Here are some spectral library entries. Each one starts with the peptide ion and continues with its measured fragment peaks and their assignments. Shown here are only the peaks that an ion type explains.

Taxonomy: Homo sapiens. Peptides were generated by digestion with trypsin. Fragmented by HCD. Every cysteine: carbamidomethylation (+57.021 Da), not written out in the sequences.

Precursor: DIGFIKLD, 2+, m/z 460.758
-----
(120.08,7) imm. F
(134.05,1) y1
(177.10,3) int. GF-28
(201.12,100) a2
(205.10,5) int. GF
(229.12,11) b2
(242.19,11) int. IK
(247.13,1) y2
(286.14,5) b3
(318.18,8) int. IGF
(355.27,2) int. IKL
(375.22,16) y3
(405.21,1) a4
(433.21,2) b4
(446.28,4) int. GFIK
(488.31,7) y4
(502.34,1) int. FIKL
(635.38,2) y5
(692.40,17) y6
-----
Confidence: 90%